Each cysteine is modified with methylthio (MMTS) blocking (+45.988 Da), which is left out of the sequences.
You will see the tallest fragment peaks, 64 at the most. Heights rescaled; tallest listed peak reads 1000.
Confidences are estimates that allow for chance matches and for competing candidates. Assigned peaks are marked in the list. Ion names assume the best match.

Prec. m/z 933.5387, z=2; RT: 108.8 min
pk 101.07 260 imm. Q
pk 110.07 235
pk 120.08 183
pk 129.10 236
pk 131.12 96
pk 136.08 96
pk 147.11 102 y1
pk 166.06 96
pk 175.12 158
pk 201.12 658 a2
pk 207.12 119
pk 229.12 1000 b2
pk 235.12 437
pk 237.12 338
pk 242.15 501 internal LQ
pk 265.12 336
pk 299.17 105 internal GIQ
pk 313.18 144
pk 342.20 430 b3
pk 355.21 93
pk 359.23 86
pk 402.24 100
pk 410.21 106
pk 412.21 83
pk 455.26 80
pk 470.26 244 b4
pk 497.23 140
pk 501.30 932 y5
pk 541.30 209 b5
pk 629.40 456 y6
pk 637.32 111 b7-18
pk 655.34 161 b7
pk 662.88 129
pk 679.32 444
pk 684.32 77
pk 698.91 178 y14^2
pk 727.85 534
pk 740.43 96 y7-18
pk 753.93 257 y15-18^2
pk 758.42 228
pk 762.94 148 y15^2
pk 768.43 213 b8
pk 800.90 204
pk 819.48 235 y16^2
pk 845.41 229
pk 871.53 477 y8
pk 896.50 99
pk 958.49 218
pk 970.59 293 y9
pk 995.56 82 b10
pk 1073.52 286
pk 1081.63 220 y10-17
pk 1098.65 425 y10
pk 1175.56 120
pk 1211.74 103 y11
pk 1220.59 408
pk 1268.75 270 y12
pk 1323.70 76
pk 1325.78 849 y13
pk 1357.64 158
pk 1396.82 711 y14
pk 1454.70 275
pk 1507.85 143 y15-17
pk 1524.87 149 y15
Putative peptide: DILQAGGIQVLEKPGLSK
Est. probability: 0.99
Alternatives: none found
Chemical formula: C83H144N22O26 | Theoretical neutral mass: 1865.0622 Da | Backbone bonds with an ion: 12 of 17 | Taxon: Gallus gallus | Precursor neutral mass: 1865.063 Da | Order taken from the database: D1-I2, L11-E12, P14-S17

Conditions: Organism: Gallus gallus. Experimental condition: strain: specific-pathogen-free White Leghorn; material: spleen; time: 4 days post-infection. Proteins were digested with trypsin. Instrument | Q Exactive.